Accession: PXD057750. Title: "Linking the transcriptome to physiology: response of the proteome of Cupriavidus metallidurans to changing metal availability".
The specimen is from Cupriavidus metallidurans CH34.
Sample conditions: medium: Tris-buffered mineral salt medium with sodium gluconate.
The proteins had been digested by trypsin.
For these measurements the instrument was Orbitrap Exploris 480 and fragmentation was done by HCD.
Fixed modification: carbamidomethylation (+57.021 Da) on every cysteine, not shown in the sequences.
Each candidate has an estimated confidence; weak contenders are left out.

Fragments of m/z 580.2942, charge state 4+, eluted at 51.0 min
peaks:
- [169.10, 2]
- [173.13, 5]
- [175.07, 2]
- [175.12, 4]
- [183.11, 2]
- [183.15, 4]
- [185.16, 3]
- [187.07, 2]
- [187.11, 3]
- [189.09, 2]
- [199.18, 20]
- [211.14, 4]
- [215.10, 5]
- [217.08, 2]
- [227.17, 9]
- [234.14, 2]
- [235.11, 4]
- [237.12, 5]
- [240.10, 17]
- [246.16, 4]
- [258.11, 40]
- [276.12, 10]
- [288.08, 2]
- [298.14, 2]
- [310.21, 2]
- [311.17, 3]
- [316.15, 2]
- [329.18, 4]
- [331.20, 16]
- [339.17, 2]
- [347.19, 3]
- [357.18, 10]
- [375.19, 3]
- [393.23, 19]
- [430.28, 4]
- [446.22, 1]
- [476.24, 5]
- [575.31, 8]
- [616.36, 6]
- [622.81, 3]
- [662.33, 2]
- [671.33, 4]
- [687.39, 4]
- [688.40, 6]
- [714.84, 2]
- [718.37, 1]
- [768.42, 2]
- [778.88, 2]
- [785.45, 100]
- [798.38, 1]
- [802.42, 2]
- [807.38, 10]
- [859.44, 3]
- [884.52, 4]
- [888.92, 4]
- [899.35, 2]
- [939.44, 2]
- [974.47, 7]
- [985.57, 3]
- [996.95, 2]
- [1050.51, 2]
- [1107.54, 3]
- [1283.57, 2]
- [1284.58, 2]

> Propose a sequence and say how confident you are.
IIVDTYGGASPHGGGAFSGKDPSK
How sure: probable

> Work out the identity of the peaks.
199.18 a2 | 215.10 y4-17^2+ | 227.17 b2 | 234.14 y2 | 298.14 VDT-18 internal | 316.15 VDT internal | 331.20 y3 | 446.22 y4 | 622.81 y13^2+ | 662.33 y14-18^2+ | 671.33 y14^2+ | 714.84 y15^2+ | 718.37 y7 | 778.88 y17^2+ | 798.38 y18-18^2+ | 807.38 y18^2+ | 888.92 y19^2+ | 939.44 y20^2+ | 996.95 y21^2+ | 1050.51 y11 | 1107.54 y12

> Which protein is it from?
S-adenosylmethionine synthase (metK, Q1LS34), residues 249 to 272.

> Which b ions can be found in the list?
b2.

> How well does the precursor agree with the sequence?
Error +6.0 ppm vs. calculated m/z 580.2907.